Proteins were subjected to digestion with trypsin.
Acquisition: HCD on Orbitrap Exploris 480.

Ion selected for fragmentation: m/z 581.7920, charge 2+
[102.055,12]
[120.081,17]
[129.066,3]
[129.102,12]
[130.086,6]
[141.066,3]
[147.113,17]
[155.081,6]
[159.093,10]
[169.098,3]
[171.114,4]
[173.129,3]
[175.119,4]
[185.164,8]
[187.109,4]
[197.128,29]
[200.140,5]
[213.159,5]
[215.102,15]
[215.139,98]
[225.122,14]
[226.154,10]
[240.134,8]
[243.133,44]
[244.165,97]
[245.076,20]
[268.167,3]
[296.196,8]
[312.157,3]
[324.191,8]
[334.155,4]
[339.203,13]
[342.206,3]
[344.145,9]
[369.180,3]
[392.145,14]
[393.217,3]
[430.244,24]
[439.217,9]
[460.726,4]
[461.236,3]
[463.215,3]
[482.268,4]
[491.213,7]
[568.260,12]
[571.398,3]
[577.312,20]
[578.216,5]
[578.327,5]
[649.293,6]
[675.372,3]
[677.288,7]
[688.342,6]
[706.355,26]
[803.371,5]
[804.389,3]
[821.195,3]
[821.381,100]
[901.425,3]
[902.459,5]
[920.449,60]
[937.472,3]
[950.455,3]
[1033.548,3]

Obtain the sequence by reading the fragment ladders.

The precursor appears at m/z 581.7920 with charge 2+; its neutral mass is 1161.569 Da.

Starting from water plus a proton (19.018), the y series reads from the C-terminus:
y1 147.113: +128.095 = K
y2 244.165: +97.052 = P
y3 430.244: +186.079 = W
y4 577.312: +147.068 = F
y5 706.355: +129.043 = E
y6 821.381: +115.026 = D
y7 920.449: +99.068 = V
How far from the last y ion to MH+? 242.13 = a gap, perhaps E + L/I, or K + N

Result: [gap 242.13]VDEFWPK, incomplete where a mass is shown.

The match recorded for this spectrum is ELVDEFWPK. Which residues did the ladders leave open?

242.13: EL, 242.127 by calculation
The whole peptide comes to 1161.571 Da, against 1161.569 measured.

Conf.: confident, 99%
Peak labels: 821.38 (y6) | 215.14 (a2) | 244.17 (y2) | 920.45 (y7) | 243.13 (b2) | 706.36 (y5) | 430.24 (y3) | 245.08 (int. DE) | 577.31 (y4) | 120.08 (imm(F)) | 147.11 (y1) | 215.10 (int. VD) | 225.12 (b2-H2O) | 392.15 (int. DEF) | 129.10 (y1-H2O) | 568.26 (b5-H2O) | 102.06 (a1) | 159.09 (imm(W)) | 226.15 (y2-H2O) | 439.22 (b4-H2O) | 344.15 (int. VDE) | 324.19 (b3-H2O) | 185.16 (int. LV-CO) | 491.21 (int. VDEF) | 688.34 (y5-H2O) | 130.09 (y1-NH3) | 803.37 (y6-H2O) | 213.16 (int. LV) | 460.73 (y7(2+)) | 334.16 (int. FW) | 187.11 (int. VD-CO)